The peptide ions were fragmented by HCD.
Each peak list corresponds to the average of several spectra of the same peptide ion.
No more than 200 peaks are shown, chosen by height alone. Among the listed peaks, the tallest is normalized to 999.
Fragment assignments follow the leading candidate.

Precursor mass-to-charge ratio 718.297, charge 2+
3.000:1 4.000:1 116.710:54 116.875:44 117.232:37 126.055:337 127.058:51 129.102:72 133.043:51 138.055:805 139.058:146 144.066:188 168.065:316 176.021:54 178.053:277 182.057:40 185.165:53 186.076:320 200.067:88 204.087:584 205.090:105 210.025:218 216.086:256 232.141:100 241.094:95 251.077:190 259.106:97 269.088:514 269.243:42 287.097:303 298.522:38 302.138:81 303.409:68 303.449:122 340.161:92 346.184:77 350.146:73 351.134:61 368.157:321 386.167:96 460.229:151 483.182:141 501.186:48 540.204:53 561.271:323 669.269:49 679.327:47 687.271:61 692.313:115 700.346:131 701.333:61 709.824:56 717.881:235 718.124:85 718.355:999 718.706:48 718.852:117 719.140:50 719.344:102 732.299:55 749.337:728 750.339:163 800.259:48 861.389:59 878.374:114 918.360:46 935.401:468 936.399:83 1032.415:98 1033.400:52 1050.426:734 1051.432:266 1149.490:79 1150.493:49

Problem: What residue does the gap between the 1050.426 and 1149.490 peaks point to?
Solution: The spacing comes out at 99.064. That corresponds to valine (V), residue mass 99.068.

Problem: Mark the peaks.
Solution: b2-H2O at 182.06 | b2 at 200.07 | y2 at 232.14 | a3 at 259.11 | b3-H2O at 269.09 | b3 at 287.10 | int. SVD at 302.14 | y3 at 346.18 | b4-H2O at 368.16 | b4 at 386.17 | y4 at 460.23 | b5-H2O at 483.18 | b6-H2O at 540.20 | y5 at 561.27 | y6 at 692.31 | y7-NH3 at 732.30 | y7 at 749.34 | y7 iso1 at 750.34 | y8 at 878.37 | y9 at 935.40 | y9 iso1 at 936.40 | y10-H2O at 1032.42 | y10-NH3 at 1033.40 | y10 at 1050.43 | y10 iso1 at 1051.43 | y11 at 1149.49 | y11 iso1 at 1150.49

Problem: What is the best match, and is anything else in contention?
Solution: [+27.9949]-NGSVDGEGMTNNGR
P(correct): 98%

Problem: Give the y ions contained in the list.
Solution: y2, y3, y4, y5, y6, y7, y8, y9, y10 and y11.

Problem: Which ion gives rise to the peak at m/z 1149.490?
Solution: m/z 1149.490, ion y11, the last 11 residues (VDGEGMTNNGR), charge 1+.